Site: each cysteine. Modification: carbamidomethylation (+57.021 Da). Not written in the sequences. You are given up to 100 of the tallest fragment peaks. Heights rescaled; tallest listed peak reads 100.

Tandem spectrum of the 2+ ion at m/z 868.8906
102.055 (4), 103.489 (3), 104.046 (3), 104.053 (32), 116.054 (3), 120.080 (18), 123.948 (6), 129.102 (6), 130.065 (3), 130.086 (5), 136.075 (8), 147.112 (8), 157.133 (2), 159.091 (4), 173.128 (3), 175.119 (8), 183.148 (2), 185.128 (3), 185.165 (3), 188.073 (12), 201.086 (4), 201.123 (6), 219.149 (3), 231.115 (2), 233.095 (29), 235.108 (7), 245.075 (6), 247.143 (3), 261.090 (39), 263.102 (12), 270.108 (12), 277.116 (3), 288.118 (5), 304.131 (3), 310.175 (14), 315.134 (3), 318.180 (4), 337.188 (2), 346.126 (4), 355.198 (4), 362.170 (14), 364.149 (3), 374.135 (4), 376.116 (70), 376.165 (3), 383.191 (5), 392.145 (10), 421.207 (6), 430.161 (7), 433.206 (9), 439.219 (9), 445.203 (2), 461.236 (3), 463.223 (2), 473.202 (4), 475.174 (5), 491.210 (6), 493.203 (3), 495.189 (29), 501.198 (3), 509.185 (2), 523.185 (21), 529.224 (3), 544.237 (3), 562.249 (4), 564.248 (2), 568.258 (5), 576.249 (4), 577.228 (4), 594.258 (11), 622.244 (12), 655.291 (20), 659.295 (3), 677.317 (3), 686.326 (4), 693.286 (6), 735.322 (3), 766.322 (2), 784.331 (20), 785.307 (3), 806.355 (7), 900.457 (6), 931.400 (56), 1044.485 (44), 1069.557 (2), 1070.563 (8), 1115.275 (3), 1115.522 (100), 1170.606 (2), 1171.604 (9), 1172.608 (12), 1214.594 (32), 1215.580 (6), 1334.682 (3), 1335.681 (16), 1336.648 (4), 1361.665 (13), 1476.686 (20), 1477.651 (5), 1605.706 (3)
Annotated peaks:
102.06,Imm-E
104.05,Imm-M
120.08,Imm-F
129.10,y(1)-18
130.09,y(1)-17
136.08,Imm-Y
147.11,y(1)
157.13,internal AL-28
185.13,internal AL
219.15,internal FV-28
233.10,a(2)
235.11,internal DF-28
245.08,internal ED
247.14,internal FV
261.09,b(2)
263.10,internal DF
277.12,internal FE
310.18,y(2)
318.18,internal FVA
346.13,internal ESE
362.17,internal DFV
364.15,internal FES
374.14,internal EDF-18
376.12,b(3)
392.15,internal EDF
421.21,y(3)-18
433.21,internal DFVA
439.22,y(3)
461.24,internal ALFE
491.21,internal EDFV
495.19,a(4)
509.19,internal SEEY
523.19,b(4)
568.26,y(4)
655.29,y(5)
693.29,b(6)
766.32,y(6)-18
784.33,y(6)
931.40,y(7)
1044.49,y(8)
1115.52,y(9)
1214.59,y(10)
1361.67,y(11)
1476.69,y(12)
Candidate: MEDFVALFESEEYK
Est. probability: 99%
Not ruled out: none found
Calculated monoisotopic mass: 1735.7651 Da | Error: +0.9 ppm | Explained intensity: 73% | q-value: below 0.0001 | Source protein: EthD domain-containing protein (Mp_1g08330, A0AAF6AMW8) | Position in protein: 85-98 | Protein's organism: Marchantia polymorpha | Neutral mass: 1735.767 Da | Residues whose order the peaks leave open: M1-E2

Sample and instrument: The specimen is from Marchantia polymorpha. Conditions of this sample: run type: fraction series; material: thallus with rhizoids; pooled conditions: Tak-1, Tak-2, Mpfer-1, Mpmri-1; extract: strong cation exchange fractionation; fraction: SCX fraction 8. Peptides were generated by digestion with trypsin. Run on Q Exactive Plus, fragmented with HCD.